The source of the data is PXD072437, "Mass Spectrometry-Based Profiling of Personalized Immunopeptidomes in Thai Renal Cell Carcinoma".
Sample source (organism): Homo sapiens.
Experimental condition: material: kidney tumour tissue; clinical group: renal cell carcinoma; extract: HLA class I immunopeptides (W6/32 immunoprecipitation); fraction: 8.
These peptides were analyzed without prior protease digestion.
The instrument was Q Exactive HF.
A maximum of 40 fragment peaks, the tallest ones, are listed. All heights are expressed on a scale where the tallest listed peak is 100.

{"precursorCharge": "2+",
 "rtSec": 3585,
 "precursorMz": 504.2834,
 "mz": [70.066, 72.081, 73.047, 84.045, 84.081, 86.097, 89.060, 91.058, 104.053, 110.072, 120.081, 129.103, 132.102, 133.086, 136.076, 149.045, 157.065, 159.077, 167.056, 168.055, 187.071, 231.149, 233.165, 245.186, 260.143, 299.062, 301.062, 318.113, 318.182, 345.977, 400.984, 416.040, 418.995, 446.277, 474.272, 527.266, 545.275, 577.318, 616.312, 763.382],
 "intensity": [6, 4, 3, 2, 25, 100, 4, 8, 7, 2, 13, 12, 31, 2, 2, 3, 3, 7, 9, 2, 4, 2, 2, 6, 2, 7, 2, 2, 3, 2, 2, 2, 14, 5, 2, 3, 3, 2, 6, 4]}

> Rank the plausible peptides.
#1 DAMKVAFLI 99%

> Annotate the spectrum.
72.081  imm. V
84.081  imm. K-NH3
86.097  imm. L/I
104.053  imm. M
120.081  imm. F
132.102  y1
159.077  a2
187.071  b2
245.186  y2
260.143  internal MK
318.113  b3
318.182  internal VAF
446.277  internal KVAF
527.266  b5-H2O
545.275  b5
616.312  b6
763.382  b7